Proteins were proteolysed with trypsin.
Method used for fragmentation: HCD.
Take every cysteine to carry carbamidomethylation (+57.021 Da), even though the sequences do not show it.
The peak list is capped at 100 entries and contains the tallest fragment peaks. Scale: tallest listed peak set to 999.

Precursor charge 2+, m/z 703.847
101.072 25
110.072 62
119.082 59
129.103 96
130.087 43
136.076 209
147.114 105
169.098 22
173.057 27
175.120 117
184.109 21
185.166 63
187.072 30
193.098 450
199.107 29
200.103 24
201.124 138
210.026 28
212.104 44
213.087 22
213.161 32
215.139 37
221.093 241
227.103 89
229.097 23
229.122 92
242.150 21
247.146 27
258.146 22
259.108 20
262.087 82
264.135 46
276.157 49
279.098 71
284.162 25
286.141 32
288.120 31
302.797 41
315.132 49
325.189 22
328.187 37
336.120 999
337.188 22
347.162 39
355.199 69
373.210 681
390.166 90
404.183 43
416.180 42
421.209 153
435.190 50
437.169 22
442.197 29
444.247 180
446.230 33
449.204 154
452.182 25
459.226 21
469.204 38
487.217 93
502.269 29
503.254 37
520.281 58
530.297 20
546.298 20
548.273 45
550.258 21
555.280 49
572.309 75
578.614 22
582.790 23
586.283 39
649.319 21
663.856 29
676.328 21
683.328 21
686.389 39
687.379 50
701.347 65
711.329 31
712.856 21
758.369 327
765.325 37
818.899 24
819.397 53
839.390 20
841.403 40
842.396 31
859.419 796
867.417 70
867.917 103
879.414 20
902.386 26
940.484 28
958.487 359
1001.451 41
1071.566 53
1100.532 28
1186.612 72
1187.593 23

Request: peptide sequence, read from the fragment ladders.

The precursor appears at m/z 703.847 with charge 2+; its neutral mass is 1405.679 Da.

The y series goes from the C-terminus, and its starting value is water plus a proton (19.018):
y1 147.114: +128.096 = K
y2 276.157: +129.043 = E
y3 373.210: +97.053 = P
y4 444.247: +71.037 = A
y5 572.309: +128.062 = Q
y6 701.347: +129.038 = E
y7 758.369: +57.022 = G
y8 859.419: +101.050 = T
y9 958.487: +99.068 = V
y10 1071.566: +113.079 = L/I
y11 1186.612: +115.046 = D
Last y -> MH+ (whole peptide): 220.07 = possibly G + Y (order not shown)

b series, N-terminal residue first, counted from a proton (1.007):
b2 221.093: +220.086 = possibly G + Y (order not shown)
b3 336.120: +115.027 = D
b4 449.204: +113.084 = L/I
b5 548.273: +99.069 = V
b6 649.319: +101.046 = T

These steps get as far as <gap 220.086>DLVTGEQAPEK, leaving the gaps open. Each L may be isoleucine.

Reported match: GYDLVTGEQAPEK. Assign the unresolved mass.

- GY: calculated 220.085, observed 220.086
Its calculated mass is 1405.673 Da, and the precursor gives 1405.679.

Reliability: 99%
Peak identities:
mz,ion
101.072,imm Q
129.103,y(1)-H2O+
130.087,y(1)-NH3+
136.076,imm Y
147.114,y(1)+
169.098,internal AP
185.166,internal LV-CO
187.072,internal GE
193.098,a(2)+
199.107,internal PE-CO
200.103,internal QA
201.124,internal VT
213.161,internal LV
221.093,b(2)+
227.103,internal PE
258.146,y(2)-H2O+
276.157,y(2)+
279.098,internal YD
288.120,internal TGE
315.132,internal GEQ
328.187,internal DLV
336.120,b(3)+
355.199,y(3)-H2O+
373.210,y(3)+
416.180,internal TGEQ
421.209,y(8)-H2O++
444.247,y(4)+
449.204,b(4)+
520.281,a(5)+
548.273,b(5)+
555.280,y(5)-NH3+
572.309,y(5)+
649.319,b(6)+
701.347,y(6)+
758.369,y(7)+
841.403,y(8)-H2O+
842.396,y(8)-NH3+
859.419,y(8)+
940.484,y(9)-H2O+
958.487,y(9)+
1071.566,y(10)+
1186.612,y(11)+